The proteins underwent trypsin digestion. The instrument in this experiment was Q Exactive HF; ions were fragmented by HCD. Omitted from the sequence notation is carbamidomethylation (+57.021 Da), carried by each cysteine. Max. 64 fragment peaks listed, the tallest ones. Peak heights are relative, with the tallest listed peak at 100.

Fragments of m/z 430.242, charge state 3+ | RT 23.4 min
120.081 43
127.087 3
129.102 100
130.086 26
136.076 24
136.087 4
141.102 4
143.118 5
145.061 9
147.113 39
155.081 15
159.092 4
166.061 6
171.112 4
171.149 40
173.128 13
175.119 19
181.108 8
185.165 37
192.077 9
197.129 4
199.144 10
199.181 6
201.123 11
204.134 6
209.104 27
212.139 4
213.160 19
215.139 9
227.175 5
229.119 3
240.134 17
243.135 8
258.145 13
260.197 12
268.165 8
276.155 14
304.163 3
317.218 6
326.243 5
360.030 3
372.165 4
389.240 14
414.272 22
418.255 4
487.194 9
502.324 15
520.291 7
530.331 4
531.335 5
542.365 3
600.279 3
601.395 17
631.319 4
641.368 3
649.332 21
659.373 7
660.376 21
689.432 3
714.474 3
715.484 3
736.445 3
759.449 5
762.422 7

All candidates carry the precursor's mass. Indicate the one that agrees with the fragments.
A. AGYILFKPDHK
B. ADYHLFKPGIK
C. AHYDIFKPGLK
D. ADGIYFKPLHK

Chosen: C (AHYDIFKPGLK). Matched b and y ions by option: 1 for A, 8 for B, 10 for C and 1 for D.

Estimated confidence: 0.90
Ions assigned: y1-H2O+ at 129.10, imm. F at 120.08, y1+ at 147.11, b2+ at 209.10, y1-NH3+ at 130.09, imm. Y at 136.08, y4+ at 414.27, y2+ at 260.20, b4+ at 487.19, a2+ at 181.11, int(PGL) at 268.17, y3+ at 317.22, b3+ at 372.17, y5+ at 542.37, b5+ at 600.28, y6+ at 689.43